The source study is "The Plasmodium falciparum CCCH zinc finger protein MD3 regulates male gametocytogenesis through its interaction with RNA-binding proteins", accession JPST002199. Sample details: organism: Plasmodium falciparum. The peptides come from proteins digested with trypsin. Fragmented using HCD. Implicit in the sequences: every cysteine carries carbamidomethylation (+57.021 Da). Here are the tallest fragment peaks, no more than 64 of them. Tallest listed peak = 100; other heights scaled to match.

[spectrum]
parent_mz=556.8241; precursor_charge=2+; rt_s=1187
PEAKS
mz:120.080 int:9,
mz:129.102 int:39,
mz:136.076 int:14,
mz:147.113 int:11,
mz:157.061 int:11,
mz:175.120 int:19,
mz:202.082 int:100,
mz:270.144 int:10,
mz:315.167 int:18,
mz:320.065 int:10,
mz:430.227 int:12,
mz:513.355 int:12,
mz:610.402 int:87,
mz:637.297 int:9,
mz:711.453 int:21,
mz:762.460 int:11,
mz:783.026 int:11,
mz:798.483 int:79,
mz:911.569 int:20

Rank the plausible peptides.
1) SNLSTPPLKR (almost certain, 99%)

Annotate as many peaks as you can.
202.082 [b2], 610.402 [y5], 798.483 [y7], 711.453 [y6], 911.569 [y8], 175.120 [y1], 315.167 [b3], 513.355 [y4]

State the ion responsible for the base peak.
The peak at m/z 202.082 is assigned to b2, which represents the first 2 residues (SN), charge 1+.